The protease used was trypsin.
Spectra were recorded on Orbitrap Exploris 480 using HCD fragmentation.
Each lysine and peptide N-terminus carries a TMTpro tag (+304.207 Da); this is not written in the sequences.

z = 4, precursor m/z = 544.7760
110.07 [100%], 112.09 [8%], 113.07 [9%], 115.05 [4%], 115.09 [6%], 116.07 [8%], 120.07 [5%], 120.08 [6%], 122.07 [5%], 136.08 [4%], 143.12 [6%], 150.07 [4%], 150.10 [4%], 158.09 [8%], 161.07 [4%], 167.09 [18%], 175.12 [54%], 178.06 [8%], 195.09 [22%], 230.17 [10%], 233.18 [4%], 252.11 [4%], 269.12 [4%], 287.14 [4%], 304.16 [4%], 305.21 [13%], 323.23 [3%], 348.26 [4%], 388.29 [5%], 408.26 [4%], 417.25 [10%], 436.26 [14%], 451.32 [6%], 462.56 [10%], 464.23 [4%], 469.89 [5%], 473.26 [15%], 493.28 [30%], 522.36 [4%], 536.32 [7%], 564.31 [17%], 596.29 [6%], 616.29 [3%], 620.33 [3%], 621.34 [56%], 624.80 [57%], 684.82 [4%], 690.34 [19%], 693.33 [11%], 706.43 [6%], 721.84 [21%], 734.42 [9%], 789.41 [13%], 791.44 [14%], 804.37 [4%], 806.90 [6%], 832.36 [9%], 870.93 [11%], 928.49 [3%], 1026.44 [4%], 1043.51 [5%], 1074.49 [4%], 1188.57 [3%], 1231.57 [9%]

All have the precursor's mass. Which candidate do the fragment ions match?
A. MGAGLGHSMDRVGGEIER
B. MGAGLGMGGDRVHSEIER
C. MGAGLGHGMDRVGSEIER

C

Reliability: 99%
Fragment annotation: 110.07 (imm(H)), 624.80 (y(11)++), 621.34 (b(4)+), 175.12 (y(1)+), 493.28 (b(2)+), 195.09 (internal GH), 721.84 (y(13)++), 690.34 (y(6)+), 167.09 (internal GH-CO), 564.31 (b(3)+), 473.26 (y(8)++), 436.26 (b(1)+), 791.44 (b(6)+), 305.21 (cleaved tag), 789.41 (y(7)+), 870.93 (y(17)++), 693.33 (y(12)++), 462.56 (y(12)+++), 417.25 (y(3)+), 734.42 (b(5)+), 158.09 (y(1)-NH3+), 112.09 (imm(R-NH3)), 536.32 (a(3)+), 706.43 (a(5)+), 806.90 (y(15)++), 596.29 (y(10)++), 1043.51 (y(9)-NH3+), 287.14 (y(2)-NH3+), 408.26 (a(1)+), 684.82 (y(12)-NH3++), 304.16 (y(2)+), 252.11 (internal GHG), 616.29 (b(10)++)